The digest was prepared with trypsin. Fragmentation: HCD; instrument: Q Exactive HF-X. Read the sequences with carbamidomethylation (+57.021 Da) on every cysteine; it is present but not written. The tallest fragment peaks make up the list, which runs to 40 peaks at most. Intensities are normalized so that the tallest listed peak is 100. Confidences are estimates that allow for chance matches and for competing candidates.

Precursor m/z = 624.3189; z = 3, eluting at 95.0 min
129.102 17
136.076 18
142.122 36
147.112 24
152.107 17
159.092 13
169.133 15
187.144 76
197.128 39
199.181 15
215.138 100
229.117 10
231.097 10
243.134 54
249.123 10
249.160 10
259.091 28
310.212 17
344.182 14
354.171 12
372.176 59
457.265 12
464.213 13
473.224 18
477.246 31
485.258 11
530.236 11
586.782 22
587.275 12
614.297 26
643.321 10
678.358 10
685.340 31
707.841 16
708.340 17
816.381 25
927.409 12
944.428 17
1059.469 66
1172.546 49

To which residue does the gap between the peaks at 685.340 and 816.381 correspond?
Gap 131.041: methionine (M), residue mass 131.040.

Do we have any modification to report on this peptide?
Nope.

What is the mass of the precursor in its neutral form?
Neutral mass = 3 × (m/z − 1.00728) = 1869.935 Da.

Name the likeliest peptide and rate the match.
- LTLEEIIDQMAHGSWK, probability 0.99

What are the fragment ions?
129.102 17 y1-H2O
136.076 18 unassigned
142.122 36 unassigned
147.112 24 y1
152.107 17 unassigned
159.092 13 imm(W)
169.133 15 unassigned
187.144 76 a2
197.128 39 b2-H2O
199.181 15 unassigned
215.138 100 b2
229.117 10 ID internal
231.097 10 EE-CO internal
243.134 54 LE internal
249.123 10 unassigned
249.160 10 unassigned
259.091 28 EE internal
310.212 17 b3-H2O
344.182 14 TLE internal
354.171 12 unassigned
372.176 59 LEE internal
457.265 12 b4
464.213 13 y8-NH3²⁺
473.224 18 TLEE internal
477.246 31 y4
485.258 11 LEEI internal
530.236 11 y9²⁺
586.782 22 y10²⁺
587.275 12 unassigned
614.297 26 unassigned
643.321 10 y11²⁺
678.358 10 unassigned
685.340 31 y6
707.841 16 y12²⁺
708.340 17 y12²⁺ 13C
816.381 25 y7
927.409 12 y8-NH3
944.428 17 unassigned
1059.469 66 y9
1172.546 49 y10

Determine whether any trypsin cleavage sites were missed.
None present.